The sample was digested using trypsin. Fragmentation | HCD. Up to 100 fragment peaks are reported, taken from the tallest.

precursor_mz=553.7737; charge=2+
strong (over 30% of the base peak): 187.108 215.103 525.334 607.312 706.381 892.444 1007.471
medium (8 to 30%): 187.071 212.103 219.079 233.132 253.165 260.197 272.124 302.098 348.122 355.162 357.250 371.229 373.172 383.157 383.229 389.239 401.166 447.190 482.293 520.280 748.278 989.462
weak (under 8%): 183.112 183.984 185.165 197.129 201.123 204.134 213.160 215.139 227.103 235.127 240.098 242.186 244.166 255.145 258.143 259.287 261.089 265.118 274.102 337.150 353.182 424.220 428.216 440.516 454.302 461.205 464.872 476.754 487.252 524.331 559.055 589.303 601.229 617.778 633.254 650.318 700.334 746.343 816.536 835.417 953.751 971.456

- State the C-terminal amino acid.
  Lysine, symbol K.

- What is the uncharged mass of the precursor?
  By the relation M = (m/z − 1.00728) × 2, M is 1105.533 Da.

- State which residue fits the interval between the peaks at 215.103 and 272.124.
  Delta = 57.021; match: glycine (G) (residue mass 57.021).

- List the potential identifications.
  VDGEVSMELK, 99%

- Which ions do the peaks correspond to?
  260.197: y2 | 389.239: y3 | 520.280: y4 | 607.312: y5 | 706.381: y6 | 835.417: y7 | 892.444: y8 | 1007.471: y9 | 215.103: b2 | 272.124: b3 | 401.166: b4 | 242.186: y2-H2O | 371.229: y3-H2O | 589.303: y5-H2O | 989.462: y9-H2O | 383.157: b4-H2O | 187.108: a2 | 373.172: a4 | 187.071: internal-GE | 219.079: internal-SM | 261.089: internal-ME | 302.098: internal-DGE | 348.122: internal-SME | 447.190: internal-EVSM | 461.205: internal-SMEL